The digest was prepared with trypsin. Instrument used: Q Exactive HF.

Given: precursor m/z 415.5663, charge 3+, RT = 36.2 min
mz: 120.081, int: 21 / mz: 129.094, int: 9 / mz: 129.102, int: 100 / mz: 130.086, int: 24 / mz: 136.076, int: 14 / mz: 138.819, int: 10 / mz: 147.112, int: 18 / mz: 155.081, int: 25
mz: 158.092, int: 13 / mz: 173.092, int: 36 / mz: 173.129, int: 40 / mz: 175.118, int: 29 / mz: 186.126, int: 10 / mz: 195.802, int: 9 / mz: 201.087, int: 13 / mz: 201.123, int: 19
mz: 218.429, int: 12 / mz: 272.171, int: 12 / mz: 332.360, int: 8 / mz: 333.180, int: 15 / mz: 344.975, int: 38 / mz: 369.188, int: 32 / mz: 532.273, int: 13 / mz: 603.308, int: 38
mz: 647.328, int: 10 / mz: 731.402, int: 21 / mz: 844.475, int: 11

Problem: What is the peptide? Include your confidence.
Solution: AESLLKAAQGEK (confidence 99%)

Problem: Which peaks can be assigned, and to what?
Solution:
- y1-18, 129.102
- y6, 603.308
- a2, 173.092
- y1-17, 130.086
- y7, 731.402
- y1, 147.112
- y3, 333.180
- b2, 201.087
- y5, 532.273
- y8, 844.475

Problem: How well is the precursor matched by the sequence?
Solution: We calculate m/z 415.5663, so the error is -0.1 ppm.

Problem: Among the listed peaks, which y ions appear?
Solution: y1, y3, y5, y6, y7 and y8.

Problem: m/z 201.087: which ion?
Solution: Ion b2 is the peak at m/z 201.087: the first 2 residues (AE), charge 1+.